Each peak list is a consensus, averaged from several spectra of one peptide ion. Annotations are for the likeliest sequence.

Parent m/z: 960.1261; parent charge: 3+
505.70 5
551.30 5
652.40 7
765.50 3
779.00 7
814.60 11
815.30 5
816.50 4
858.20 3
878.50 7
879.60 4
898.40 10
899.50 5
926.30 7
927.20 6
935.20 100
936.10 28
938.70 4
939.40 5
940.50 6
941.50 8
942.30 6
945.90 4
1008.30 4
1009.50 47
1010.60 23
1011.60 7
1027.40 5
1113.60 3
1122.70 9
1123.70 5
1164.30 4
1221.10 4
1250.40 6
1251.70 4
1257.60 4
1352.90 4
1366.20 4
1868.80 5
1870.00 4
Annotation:
935.20,b15^2
1009.50,y8
1010.60,y8 13C
814.60,b13^2
1122.70,y9
652.40,y5
551.30,y4
1123.70,y9 13C
1221.10,b20-18^2
765.50,y6
Best candidate: DREPEEIEWDDLTQLPFLTMC(cam)IK
Confidence in the match: 0.90
Chemical formula: C127H196N30O42S2
Calculated mass: 2877.3565 Da
Explained intensity: 55%
Bonds covered: 6 of 22
Residues the ladder does not order: D1-T13, P16-F17, M20-K23

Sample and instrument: Sample source (organism): Rattus norvegicus. Fragmentation technique: CID. Fragment m/z values are accurate only to about 0.5.